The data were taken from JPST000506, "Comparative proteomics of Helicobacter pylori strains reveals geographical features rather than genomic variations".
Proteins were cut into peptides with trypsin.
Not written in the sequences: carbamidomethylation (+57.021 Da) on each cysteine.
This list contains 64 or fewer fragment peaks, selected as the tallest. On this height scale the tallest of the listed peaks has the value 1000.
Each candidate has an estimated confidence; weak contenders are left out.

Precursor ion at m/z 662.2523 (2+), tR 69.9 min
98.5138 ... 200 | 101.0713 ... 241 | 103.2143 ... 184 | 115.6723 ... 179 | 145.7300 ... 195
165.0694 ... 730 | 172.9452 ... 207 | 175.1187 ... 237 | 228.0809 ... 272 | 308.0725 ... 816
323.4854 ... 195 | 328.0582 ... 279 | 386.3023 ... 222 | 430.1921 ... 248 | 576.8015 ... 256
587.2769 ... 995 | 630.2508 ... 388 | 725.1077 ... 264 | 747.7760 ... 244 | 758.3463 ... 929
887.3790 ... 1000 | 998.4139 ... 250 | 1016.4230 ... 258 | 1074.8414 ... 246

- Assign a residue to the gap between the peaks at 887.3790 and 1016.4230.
  The residue mass of glutamate (E) is 129.0426, which matches the gap of 129.0440.

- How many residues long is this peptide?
  11 residues in total.

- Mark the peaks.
  175.1187 = y1 | 587.2769 = y5 | 758.3463 = y7 | 887.3790 = y8 | 1016.4230 = y9 | 308.0725 = b2 | 998.4139 = y9-H2O | 630.2508 = parent-CH4SO^2

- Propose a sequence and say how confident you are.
  M[Oxidation]CEEGNGPEER
Certainty: almost certain, 99%

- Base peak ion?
  Identity of m/z 887.3790: y8 - the last 8 residues (EGNGPEER), charge 1+.

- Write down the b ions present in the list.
  b2.

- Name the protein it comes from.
  Outer membrane beta-barrel protein (BIZ48_01660, A0A1Q9JA56, Helicobacter pylori), residues 437 to 447; number of other genes with the same peptide: 3.